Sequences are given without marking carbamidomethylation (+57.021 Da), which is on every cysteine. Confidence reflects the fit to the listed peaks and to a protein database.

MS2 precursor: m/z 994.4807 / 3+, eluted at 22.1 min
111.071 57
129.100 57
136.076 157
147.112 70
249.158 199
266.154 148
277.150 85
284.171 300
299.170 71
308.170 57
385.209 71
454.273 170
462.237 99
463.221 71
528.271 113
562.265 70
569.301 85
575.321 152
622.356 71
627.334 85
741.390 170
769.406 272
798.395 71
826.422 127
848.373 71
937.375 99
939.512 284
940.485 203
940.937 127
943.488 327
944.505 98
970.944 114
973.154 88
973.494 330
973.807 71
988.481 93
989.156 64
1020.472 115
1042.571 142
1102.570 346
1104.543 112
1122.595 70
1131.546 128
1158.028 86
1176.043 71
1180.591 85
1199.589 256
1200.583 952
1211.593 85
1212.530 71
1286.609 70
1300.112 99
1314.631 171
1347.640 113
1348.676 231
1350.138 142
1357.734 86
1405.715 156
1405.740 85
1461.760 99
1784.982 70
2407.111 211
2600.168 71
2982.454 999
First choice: YIANLGHGLYPDM[Oxidation]DPEHVGAFVDAVHK (confident)
Modified residues: oxidation on M13
Theoretical neutral mass: 2980.4178 Da
Error: +0.8 ppm
Matched intensity: 39%
Cleavages seen: 16 of 26
Taxon: Homo sapiens
What each peak is: 136.08 -> imm Y; 147.11 -> y1; 249.16 -> a2; 277.15 -> b2; 284.17 -> y2; 299.17 -> int IAN; 308.17 -> int LGH; 385.21 -> b7 2+; 454.27 -> y4; 462.24 -> b4; 569.30 -> y5; 575.32 -> b5; 769.41 -> b7; 826.42 -> b8; 939.51 -> b9; 943.49 -> y9; 973.15 -> parent-CH4SO 3+; 988.48 -> parent-H2O 3+; 1042.57 -> y10; 1102.57 -> b10; 1300.11 -> b24 2+; 1314.63 -> b12; 1405.72 -> y13; 2407.11 -> y22

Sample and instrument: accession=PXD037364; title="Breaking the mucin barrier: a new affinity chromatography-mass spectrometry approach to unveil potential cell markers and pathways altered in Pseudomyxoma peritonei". Organisms in this study: Homo sapiens and Trypanosoma cruzi cruzi. Proteolytic enzyme: trypsin. Acquisition instrument: TripleTOF 6600.